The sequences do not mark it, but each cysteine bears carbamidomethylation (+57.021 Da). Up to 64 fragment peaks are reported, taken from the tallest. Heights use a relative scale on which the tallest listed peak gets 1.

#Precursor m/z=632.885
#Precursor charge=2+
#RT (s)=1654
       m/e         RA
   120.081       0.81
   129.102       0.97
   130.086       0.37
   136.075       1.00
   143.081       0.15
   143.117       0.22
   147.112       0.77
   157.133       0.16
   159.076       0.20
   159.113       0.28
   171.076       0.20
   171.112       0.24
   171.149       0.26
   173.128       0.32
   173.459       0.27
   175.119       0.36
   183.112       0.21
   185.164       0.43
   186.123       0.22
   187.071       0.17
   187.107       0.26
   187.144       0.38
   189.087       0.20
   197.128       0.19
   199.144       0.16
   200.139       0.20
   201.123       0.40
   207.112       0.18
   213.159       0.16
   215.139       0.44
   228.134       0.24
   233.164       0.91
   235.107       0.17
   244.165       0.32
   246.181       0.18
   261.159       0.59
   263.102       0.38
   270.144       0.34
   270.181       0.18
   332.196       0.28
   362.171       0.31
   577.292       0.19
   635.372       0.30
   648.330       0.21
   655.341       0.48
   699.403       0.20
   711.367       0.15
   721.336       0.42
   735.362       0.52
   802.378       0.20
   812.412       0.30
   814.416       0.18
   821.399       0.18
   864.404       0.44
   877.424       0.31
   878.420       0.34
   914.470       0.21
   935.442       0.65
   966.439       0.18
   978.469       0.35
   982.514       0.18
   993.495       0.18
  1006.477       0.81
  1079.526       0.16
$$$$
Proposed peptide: KPINIPAGVEVK - high, 90%
Modified residues: none; Backbone bonds with an ion: 3 of 11; Observed mass: 1263.755 Da
Peaks accounted for: 147.112 y(1), 246.181 y(2), 699.403 y(7), 129.102 y(1)-H2O, 130.086 y(1)-NH3

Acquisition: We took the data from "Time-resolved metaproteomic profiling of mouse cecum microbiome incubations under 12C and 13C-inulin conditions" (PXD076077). Digested with trypsin. How were the spectra acquired? On Orbitrap Fusion, using HCD.